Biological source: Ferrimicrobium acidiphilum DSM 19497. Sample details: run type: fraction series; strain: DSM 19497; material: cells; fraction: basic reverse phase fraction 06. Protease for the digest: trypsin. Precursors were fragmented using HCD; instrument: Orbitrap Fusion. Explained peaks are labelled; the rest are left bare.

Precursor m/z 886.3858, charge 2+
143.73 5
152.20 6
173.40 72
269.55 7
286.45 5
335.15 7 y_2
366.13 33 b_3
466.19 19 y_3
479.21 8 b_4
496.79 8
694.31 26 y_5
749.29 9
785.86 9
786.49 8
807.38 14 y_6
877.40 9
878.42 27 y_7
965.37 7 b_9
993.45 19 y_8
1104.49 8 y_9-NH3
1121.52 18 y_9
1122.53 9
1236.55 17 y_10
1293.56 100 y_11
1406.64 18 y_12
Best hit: SDYLGDQDAIDIMC[+57.0215]R
Probability: 99%
Calculated monoisotopic mass: 1770.7553 Da
Share of listed intensity explained: 69%
Cleavages seen: 10 of 14
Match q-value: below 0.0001
Protein's organism: Ferrimicrobium acidiphilum
Neutral mass: 1770.757 Da
Termini: one end was not made by the enzyme
Residues whose order the peaks leave open: S1-Y3, D11-I12, C14-R15